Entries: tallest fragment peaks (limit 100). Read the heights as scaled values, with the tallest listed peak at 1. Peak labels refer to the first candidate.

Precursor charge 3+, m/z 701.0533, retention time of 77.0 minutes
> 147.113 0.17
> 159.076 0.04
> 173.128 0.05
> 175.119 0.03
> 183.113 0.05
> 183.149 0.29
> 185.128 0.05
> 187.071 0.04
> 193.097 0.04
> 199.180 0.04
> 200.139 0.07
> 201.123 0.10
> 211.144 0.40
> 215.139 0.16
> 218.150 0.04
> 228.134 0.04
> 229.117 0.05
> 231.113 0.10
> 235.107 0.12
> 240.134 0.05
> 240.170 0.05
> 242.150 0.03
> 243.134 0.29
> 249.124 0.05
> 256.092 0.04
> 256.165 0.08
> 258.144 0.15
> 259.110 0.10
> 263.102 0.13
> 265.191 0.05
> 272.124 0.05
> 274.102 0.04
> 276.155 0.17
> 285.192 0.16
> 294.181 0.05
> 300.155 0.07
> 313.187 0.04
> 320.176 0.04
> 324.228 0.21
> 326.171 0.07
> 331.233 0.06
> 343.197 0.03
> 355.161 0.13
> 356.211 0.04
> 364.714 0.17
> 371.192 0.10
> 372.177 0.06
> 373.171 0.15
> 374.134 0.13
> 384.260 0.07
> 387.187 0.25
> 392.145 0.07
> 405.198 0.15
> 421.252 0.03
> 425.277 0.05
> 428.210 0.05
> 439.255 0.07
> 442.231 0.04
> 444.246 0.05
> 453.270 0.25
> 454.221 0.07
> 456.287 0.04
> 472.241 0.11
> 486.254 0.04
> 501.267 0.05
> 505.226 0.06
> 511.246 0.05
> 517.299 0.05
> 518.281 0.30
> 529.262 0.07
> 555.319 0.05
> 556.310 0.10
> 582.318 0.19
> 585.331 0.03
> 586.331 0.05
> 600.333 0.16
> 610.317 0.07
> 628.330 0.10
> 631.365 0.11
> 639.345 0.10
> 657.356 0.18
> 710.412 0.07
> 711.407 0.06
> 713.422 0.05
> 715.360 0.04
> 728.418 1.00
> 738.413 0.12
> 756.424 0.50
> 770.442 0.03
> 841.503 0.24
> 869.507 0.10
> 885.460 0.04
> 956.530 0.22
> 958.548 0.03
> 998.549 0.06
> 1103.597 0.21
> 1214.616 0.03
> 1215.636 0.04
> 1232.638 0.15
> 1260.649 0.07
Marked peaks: y1 +K 147.113, y2 +E 276.155, y3 +E 405.198, y4 +L 518.281, y5 +L 631.365, y6 +P 728.418, y6(2+) 364.714, y7 +L 841.503, y7(2+) 421.252, y8 +D 956.530, y9 +F 1103.597, y10 +E 1232.638, b2 +[Carbamidomethyl]-VK 285.192, b3 +V 384.260, b5 +GD 556.310, b6 +T 657.356, b7 +V 756.424, b8 +I 869.507, b9 +E 998.549, b11 +FD 1260.649, y2-H2O 258.144, y3-H2O 387.187, y6-H2O 710.412, b6-H2O 639.345, b6-H2O(2+) 320.176, b7-H2O 738.413, internal TV-CO 173.128, internal TV-H2O 183.113, internal LP-CO 183.149, internal TV 201.123, internal LP 211.144, internal IE-CO 215.139, internal DL 229.117, internal FD-CO 235.107, internal IE 243.134, internal GDT-H2O 256.092, internal FD 263.102, internal VGD 272.124, internal GDT 274.102, internal LPL 324.228, internal DLP 326.171, internal LEE 372.177, internal VGDT 373.171, internal EFD-H2O 374.134, internal EFD 392.145, internal DLPL 439.255, internal PLLE 453.270, internal IEFD 505.226
Peptide: [Carbamidomethyl]-VKVGDTVIEFDLPLLEEK (favoured, 70%); or another sequence or form (outside chance, 30%)

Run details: The specimen is from Escherichia coli. Protease used: trypsin. The measurements used Q Exactive as the mass spectrometer and HCD for fragmentation.